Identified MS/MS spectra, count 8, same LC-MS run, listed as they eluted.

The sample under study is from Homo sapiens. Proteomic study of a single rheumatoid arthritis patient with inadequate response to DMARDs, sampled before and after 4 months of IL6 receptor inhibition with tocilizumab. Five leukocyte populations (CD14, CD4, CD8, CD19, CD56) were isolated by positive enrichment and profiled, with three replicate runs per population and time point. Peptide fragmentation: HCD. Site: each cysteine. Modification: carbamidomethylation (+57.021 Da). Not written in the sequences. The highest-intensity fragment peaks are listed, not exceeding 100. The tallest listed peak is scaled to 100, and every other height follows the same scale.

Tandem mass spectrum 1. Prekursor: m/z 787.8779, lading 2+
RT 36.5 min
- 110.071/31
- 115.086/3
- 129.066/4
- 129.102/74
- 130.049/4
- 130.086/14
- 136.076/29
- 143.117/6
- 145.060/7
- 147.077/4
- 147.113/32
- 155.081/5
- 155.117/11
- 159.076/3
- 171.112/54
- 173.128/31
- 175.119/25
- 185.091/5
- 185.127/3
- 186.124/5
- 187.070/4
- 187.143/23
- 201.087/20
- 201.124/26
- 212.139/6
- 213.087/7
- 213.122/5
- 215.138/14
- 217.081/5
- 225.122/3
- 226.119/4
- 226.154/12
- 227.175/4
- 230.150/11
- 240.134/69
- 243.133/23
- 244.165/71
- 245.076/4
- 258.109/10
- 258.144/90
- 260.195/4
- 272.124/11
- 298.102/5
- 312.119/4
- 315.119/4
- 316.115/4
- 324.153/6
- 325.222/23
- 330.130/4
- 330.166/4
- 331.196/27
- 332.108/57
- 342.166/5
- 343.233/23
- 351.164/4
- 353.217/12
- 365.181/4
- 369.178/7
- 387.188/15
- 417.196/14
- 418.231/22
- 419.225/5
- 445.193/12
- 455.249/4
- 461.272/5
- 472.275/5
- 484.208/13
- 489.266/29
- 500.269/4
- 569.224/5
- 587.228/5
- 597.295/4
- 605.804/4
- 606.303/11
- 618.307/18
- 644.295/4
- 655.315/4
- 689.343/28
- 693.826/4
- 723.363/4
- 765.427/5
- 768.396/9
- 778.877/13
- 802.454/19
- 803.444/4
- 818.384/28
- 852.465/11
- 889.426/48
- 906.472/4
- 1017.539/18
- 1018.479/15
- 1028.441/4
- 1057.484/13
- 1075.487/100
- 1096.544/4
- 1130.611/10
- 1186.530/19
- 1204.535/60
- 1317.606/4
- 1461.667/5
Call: LGSLEGEAEAEASSPK, high
PTMs: none
Molecular formula: C65H107N17O28
Calculated monoisotopic mass: 1573.7471 Da
Explained intensity: 68%
Measured neutral mass: 1573.741 Da
Order not fixed by the main ion series: none
Ion assignments:
  129.102 y1-H2O
  130.086 y1-NH3
  143.117 a2
  145.060 int GS
  147.113 y1
  159.076 int AS
  171.112 b2
  173.128 int SL-CO
  185.091 int SP
  187.070 int EG
  201.087 int EA
  201.124 int SL
  215.138 int LE-CO
  225.122 int LE-H2O
  226.154 y2-H2O
  230.150 a3
  240.134 b3-H2O
  243.133 int LE
  244.165 y2
  258.109 int GEA
  258.144 b3
  272.124 int AEA
  298.102 int EGE-H2O
  312.119 int EAE-H2O
  316.115 int EGE
  330.130 int EAE
  330.166 int SLE
  331.196 y3
  353.217 b4-H2O
  387.188 int GSLE
  418.231 y4
  472.275 a5
  489.266 y5
  500.269 b5
  618.307 y6
  689.343 y7
  693.826 y14-H2O++
  778.877 precursor-H2O++
  818.384 y8
  889.426 y9
  1018.479 y10
  1057.484 y11-H2O
  1075.487 y11
  1186.530 y12-H2O
  1204.535 y12
  1317.606 y13
  1461.667 y15

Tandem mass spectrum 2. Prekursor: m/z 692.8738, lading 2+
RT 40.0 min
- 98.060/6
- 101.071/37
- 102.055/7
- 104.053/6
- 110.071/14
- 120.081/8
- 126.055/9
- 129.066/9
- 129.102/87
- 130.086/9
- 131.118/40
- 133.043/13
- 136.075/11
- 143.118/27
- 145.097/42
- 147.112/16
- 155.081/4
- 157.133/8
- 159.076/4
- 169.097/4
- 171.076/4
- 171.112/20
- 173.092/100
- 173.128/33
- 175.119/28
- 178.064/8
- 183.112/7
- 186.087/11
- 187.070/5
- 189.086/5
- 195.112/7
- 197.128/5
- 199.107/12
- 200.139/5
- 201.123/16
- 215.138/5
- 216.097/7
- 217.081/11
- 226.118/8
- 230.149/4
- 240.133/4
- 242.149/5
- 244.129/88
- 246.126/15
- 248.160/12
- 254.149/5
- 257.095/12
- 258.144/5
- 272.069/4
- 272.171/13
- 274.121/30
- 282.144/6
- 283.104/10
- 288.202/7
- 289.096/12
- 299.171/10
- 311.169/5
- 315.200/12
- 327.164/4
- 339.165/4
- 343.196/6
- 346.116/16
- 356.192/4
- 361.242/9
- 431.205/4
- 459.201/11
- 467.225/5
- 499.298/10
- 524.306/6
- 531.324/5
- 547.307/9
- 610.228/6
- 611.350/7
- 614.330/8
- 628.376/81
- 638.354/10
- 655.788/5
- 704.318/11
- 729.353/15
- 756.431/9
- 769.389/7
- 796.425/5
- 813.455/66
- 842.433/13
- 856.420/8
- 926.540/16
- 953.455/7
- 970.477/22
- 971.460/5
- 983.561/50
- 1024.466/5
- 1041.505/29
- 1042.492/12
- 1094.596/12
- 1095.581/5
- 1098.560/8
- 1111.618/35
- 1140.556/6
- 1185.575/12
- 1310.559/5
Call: LCQGLGQPGSVLR, high
PTMs: only the fixed ones
Molecular formula: C58H101N19O18S
Calculated monoisotopic mass: 1383.7293 Da
Explained intensity: 38%
Measured neutral mass: 1383.733 Da
Order not fixed by the main ion series: L1-C2, G9-V11
Ion assignments:
  101.071 immonium Q
  133.043 immonium C(cam)
  175.119 y1
  226.118 int GSV-H2O
  244.129 int GSV
  246.126 a2
  274.121 b2
  288.202 y2
  299.171 int QGL
  346.116 int CQG
  356.192 int QGLG
  431.205 a4
  459.201 b4
  531.324 y5
  547.307 y11-H2O++
  611.350 y6-NH3
  628.376 y6
  756.431 y7
  796.425 y8-NH3
  813.455 y8
  926.540 y9
  983.561 y10
  1094.596 y11-NH3
  1111.618 y11

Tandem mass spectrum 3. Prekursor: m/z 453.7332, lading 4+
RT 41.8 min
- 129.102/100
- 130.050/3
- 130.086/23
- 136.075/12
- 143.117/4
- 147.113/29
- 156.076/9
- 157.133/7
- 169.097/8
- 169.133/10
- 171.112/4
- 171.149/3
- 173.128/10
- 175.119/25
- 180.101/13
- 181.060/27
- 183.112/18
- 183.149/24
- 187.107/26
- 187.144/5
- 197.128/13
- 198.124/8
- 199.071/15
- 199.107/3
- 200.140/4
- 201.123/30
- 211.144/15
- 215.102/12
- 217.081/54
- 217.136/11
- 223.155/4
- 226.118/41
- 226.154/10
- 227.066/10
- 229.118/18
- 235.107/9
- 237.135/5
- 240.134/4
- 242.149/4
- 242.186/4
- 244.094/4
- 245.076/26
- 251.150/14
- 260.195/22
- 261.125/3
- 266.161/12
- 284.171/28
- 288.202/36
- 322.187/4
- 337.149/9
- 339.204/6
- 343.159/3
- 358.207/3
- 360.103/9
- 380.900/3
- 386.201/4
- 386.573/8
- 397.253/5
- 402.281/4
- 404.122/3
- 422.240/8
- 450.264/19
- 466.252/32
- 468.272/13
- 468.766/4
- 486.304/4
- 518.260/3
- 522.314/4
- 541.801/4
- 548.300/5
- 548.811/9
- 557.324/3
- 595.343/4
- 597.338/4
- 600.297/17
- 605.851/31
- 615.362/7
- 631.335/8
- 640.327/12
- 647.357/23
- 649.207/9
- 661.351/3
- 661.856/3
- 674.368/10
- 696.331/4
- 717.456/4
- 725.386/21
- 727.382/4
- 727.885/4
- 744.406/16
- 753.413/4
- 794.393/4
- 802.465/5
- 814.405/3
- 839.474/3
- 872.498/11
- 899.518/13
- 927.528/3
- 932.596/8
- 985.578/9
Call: LDEDEPQLKEFALHK, high
PTMs: none
Molecular formula: C81H126N20O27
Calculated monoisotopic mass: 1810.9101 Da
Explained intensity: 29%
Measured neutral mass: 1810.904 Da
Order not fixed by the main ion series: L1-D2, D4-E5, F11-A12
Ion assignments:
  129.102 y1-H2O
  130.086 y1-NH3
  147.113 y1
  201.123 a2
  229.118 b2
  266.161 y2-H2O
  284.171 y2
  397.253 y3
  548.811 y9-NH3++
  557.324 y9++
  597.338 y10-NH3++
  605.851 y10++
  615.362 y5
  661.856 y11-NH3++
  727.382 y6-NH3
  727.885 y12++
  744.406 y6
  872.498 y7
  985.578 y8

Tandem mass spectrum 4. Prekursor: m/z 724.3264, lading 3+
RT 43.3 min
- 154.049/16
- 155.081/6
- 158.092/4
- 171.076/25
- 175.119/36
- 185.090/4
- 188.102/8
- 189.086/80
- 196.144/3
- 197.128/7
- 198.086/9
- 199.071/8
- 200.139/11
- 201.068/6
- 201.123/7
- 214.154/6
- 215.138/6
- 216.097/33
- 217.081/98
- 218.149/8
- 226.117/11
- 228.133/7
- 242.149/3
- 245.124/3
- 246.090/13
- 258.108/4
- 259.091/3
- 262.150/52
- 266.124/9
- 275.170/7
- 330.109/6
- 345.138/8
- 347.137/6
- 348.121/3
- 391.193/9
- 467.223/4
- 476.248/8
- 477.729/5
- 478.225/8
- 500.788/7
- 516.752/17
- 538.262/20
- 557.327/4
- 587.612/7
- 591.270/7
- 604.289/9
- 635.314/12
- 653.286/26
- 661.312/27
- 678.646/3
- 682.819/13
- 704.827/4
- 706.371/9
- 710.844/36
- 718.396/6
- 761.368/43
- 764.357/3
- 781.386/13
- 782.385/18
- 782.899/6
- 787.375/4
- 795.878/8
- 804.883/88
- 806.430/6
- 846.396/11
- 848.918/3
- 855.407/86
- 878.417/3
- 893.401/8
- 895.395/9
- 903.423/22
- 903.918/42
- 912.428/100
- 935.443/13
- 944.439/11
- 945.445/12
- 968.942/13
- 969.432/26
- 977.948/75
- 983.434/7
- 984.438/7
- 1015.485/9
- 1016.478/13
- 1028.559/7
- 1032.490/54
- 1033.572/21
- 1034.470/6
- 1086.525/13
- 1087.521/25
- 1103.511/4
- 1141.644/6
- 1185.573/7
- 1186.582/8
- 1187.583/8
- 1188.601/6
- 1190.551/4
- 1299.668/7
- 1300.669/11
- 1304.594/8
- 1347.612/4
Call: SEMNTSTVNSAREELMESR, high
PTMs: none
Molecular formula: C84H143N27O36S2
Calculated monoisotopic mass: 2169.9630 Da
Explained intensity: 62%
Measured neutral mass: 2169.957 Da
Order not fixed by the main ion series: S1-E2, S10-R12, L15-M16
Ion assignments:
  158.092 y1-NH3
  175.119 y1
  188.102 int NT-CO
  189.086 a2
  198.086 int NT-H2O
  199.071 b2-H2O
  201.123 int TV
  216.097 int NT
  217.081 b2
  245.124 y2-NH3
  246.090 int MN
  259.091 int EE
  262.150 y2
  330.109 b3-H2O
  347.137 int MNT
  348.121 b3
  391.193 y3
  604.289 y10++
  635.314 y5
  661.312 y11++
  710.844 y12++
  761.368 y13++
  764.357 y6
  795.878 y14-H2O++
  804.883 y14++
  846.396 y15-H2O++
  855.407 y15++
  893.401 y7
  903.423 y16-H2O++
  903.918 y16-NH3++
  912.428 y16++
  968.942 y17-H2O++
  969.432 y17-NH3++
  977.948 y17++
  1103.511 y9-NH3
  1190.551 y10-NH3
  1304.594 y11-NH3

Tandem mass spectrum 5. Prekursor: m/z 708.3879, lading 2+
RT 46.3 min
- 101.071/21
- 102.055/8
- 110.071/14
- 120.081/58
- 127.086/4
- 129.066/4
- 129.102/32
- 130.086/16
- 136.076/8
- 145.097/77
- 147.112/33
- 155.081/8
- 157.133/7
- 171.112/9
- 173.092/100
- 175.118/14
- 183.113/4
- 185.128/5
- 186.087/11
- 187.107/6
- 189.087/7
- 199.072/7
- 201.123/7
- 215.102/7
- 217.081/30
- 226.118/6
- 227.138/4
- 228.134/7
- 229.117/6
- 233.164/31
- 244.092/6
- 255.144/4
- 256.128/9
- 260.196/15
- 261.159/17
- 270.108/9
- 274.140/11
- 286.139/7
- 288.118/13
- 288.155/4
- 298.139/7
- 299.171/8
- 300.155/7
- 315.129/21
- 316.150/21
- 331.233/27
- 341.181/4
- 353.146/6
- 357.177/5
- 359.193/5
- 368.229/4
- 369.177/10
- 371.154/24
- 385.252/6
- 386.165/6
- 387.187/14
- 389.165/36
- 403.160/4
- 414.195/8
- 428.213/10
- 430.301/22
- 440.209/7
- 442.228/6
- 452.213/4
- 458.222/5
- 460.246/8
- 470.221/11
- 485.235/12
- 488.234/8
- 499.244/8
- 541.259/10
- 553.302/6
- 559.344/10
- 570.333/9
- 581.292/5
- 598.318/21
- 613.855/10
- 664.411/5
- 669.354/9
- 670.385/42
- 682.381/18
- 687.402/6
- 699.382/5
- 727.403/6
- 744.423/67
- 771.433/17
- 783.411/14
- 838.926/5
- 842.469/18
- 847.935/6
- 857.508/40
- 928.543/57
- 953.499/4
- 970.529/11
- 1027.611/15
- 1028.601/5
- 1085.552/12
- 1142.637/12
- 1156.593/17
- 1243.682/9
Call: TATDVALGQEVAIK, high
PTMs: none
Molecular formula: C61H106N16O22
Calculated monoisotopic mass: 1414.7668 Da
Explained intensity: 65%
Measured neutral mass: 1414.761 Da
Order not fixed by the main ion series: T1-A2
Ion assignments:
  101.071 immonium Q
  102.055 immonium E
  129.102 y1-H2O
  130.086 y1-NH3
  145.097 a2
  147.112 y1
  155.081 b2-H2O
  157.133 int AL-CO
  171.112 int VA
  173.092 b2
  185.128 int AL
  186.087 int GQ
  187.107 int DV-CO
  189.087 int TD-CO
  199.072 int TD-H2O
  201.123 int EV-CO
  215.102 int DV
  217.081 int TD
  229.117 int EV
  256.128 b3-H2O
  260.196 y2
  270.108 int ATD-H2O
  274.140 b3
  286.139 int DVA
  288.118 int ATD
  298.139 int TDV-H2O
  299.171 int LGQ
  300.155 int EVA
  315.129 int GQE
  316.150 int TDV
  331.233 y3
  357.177 int QEV
  371.154 b4-H2O
  387.187 int ATDV
  389.165 b4
  414.195 int GQEV
  428.213 int LGQE
  430.301 y4
  470.221 b5-H2O
  488.234 b5
  541.259 b6-H2O
  559.344 y5
  687.402 y6
  699.382 precursor-H2O++
  727.403 y7-NH3
  744.423 y7
  857.508 y8
  928.543 y9
  1027.611 y10
  1085.552 b11
  1142.637 y11
  1243.682 y12

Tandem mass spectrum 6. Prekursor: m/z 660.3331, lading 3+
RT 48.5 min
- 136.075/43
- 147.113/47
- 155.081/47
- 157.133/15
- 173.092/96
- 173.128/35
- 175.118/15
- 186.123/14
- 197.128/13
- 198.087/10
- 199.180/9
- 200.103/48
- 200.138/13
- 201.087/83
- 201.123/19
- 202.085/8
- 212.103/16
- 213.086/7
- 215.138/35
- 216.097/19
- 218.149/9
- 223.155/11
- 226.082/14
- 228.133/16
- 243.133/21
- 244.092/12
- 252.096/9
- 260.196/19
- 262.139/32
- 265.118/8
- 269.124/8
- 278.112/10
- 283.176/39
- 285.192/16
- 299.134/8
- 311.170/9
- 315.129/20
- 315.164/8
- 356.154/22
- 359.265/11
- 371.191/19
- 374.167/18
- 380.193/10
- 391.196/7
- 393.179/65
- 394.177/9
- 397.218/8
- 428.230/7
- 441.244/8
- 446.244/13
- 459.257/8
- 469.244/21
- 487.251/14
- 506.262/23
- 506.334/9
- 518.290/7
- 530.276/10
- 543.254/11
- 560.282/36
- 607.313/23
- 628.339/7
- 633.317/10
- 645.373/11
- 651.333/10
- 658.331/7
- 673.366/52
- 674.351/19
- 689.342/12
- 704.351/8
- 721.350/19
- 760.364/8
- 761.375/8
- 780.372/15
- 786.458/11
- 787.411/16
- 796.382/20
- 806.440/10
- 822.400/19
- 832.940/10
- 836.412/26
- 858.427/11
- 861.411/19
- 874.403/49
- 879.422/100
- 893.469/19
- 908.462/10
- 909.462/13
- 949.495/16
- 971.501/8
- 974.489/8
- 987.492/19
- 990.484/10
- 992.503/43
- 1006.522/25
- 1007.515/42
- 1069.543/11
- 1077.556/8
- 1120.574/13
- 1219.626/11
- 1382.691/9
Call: AENPGKYNILGTNTIMDK, high
PTMs: none
Molecular formula: C85H139N23O29S
Calculated monoisotopic mass: 1977.9830 Da
Explained intensity: 47%
Measured neutral mass: 1977.977 Da
Order not fixed by the main ion series: A1-E2, P4-K6
Ion assignments:
  136.075 immonium Y
  147.113 y1
  173.092 a2
  201.087 b2
  262.139 y2
  269.124 int NPG
  283.176 int PGK
  315.129 b3
  374.167 int GTNT
  391.196 int YNI
  393.179 y3
  397.218 int NPGK
  506.262 y4
  560.282 int PGKYN
  607.313 y5
  673.366 int PGKYNI
  721.350 y6
  760.364 b7
  822.400 y7
  832.940 y15++
  861.411 y8-H2O
  874.403 b8
  879.422 y8
  974.489 y9-H2O
  987.492 b9
  992.503 y9
  1219.626 y11
  1382.691 y12

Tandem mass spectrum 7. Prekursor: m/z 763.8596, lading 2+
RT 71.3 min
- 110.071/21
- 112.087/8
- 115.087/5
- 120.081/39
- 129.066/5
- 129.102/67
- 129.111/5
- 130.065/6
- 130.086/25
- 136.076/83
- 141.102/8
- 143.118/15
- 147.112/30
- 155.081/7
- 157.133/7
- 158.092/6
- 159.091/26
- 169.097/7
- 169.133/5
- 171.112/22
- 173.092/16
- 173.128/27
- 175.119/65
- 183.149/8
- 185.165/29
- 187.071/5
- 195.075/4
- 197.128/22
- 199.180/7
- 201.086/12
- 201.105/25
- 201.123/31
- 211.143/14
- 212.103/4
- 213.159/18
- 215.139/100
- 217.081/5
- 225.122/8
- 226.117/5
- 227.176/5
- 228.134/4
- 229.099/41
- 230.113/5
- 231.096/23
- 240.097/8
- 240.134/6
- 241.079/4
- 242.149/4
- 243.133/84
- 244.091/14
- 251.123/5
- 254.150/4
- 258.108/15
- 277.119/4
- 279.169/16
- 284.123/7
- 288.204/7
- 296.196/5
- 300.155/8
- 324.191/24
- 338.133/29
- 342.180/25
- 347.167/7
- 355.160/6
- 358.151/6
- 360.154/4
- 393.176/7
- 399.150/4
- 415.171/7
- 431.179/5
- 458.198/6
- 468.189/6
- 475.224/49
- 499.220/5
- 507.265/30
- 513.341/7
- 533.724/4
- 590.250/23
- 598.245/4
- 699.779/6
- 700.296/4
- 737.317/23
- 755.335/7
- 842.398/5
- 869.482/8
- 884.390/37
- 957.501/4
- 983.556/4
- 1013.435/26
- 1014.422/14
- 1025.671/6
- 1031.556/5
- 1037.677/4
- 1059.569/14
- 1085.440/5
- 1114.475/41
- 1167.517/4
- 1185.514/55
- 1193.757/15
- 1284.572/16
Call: ELVATEFFDQGDR, high
PTMs: none
Molecular formula: C67H99N17O24
Calculated monoisotopic mass: 1525.7049 Da
Explained intensity: 38%
Measured neutral mass: 1525.705 Da
Order not fixed by the main ion series: E1-L2, G11-D12
Ion assignments:
  112.087 immonium R-NH3
  120.081 immonium F
  158.092 y1-NH3
  175.119 y1
  215.139 a2
  225.122 b2-H2O
  243.133 b2
  324.191 b3-H2O
  347.167 y3
  360.154 y6-H2O++
  458.198 y4-NH3
  475.224 y4
  590.250 y5
  737.317 y6
  884.390 y7
  1013.435 y8
  1114.475 y9
  1185.514 y10
  1284.572 y11

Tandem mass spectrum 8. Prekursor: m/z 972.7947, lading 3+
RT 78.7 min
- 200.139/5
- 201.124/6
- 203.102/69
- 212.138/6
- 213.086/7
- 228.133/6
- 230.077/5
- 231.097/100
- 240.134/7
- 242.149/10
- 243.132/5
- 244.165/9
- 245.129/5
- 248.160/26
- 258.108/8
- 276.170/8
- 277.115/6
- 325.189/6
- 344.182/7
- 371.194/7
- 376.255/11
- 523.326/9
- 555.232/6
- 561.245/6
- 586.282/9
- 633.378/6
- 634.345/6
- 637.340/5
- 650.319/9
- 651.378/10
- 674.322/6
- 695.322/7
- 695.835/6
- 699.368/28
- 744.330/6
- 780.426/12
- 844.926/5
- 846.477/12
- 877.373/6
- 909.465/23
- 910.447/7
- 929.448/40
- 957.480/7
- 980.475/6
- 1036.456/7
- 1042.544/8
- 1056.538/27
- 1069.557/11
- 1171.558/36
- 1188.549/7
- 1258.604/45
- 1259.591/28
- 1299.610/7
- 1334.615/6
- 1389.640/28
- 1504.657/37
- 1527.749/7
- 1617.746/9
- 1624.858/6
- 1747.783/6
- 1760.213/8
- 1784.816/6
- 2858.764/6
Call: TELNDEKVLQELDMSDFEEQFKTK, high
PTMs: none
Molecular formula: C126H198N30O47S
Calculated monoisotopic mass: 2915.3746 Da
Explained intensity: 73%
Measured neutral mass: 2915.362 Da
Order not fixed by the main ion series: T1-E2, N4-V8, Q10-E11, T23-K24
Ion assignments:
  200.139 int LN-CO
  203.102 a2
  213.086 b2-H2O
  228.133 int LN
  230.077 int ND
  231.097 b2
  242.149 int LQ
  243.132 int EL
  248.160 y2
  258.108 int QE
  276.170 int FK
  344.182 b3
  371.194 int LQE
  376.255 y3
  523.326 y4
  555.232 b5-H2O
  586.282 y9++
  633.378 y5-H2O
  634.345 y5-NH3
  650.319 b11++
  651.378 y5
  695.322 y11++
  744.330 y12-NH3++
  780.426 y6
  909.465 y7
  929.448 b8
  1042.544 b9
  1056.538 y8
  1171.558 y9
  1188.549 b20-H2O++
  1258.604 y10
  1389.640 y11
  1504.657 y12
  1527.749 b13
  1617.746 y13